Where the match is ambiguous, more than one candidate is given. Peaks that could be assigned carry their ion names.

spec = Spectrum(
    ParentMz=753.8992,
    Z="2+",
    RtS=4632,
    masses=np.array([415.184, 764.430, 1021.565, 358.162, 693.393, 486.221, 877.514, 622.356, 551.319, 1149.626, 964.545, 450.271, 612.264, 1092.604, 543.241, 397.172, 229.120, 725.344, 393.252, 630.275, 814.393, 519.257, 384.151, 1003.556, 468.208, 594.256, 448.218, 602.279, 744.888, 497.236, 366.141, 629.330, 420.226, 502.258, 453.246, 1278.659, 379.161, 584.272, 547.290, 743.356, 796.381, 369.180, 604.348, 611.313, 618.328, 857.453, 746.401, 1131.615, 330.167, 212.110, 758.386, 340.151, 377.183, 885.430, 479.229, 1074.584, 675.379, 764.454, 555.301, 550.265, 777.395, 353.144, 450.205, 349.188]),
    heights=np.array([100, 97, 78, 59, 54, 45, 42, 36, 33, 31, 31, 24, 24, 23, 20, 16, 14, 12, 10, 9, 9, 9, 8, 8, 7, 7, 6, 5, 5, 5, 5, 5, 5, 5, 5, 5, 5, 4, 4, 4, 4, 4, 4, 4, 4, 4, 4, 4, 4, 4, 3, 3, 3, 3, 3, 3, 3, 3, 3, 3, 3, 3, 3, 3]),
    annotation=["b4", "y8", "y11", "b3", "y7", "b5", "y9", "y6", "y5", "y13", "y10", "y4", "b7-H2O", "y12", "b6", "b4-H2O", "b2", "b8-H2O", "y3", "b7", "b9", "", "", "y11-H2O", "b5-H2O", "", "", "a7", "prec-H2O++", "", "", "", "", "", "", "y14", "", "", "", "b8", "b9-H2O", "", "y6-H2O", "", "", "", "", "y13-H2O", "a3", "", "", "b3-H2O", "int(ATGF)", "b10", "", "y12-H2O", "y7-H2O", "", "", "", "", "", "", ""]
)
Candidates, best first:
* [Formyl]-TVEGAGSIAAATGFVK, probability 85%
PTMs: formylation on the N-terminus
Chemical formula: C66H107N17O23
Monoisotopic mass: 1505.7726 Da
Precursor error: +7.5 ppm
Bond coverage: 12 of 15
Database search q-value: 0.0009
Species: Homo sapiens
Precursor neutral mass: 1505.784 Da
Residues whose order the peaks leave open: T1-V2, F14-K16

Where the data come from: Organism: Homo sapiens. Sample details: material: cerebral cortex; clinical group: chronic traumatic encephalopathy; extract: sarkosyl-insoluble fraction. Digestion enzyme: trypsin. Acquisition was done on timsTOF Pro.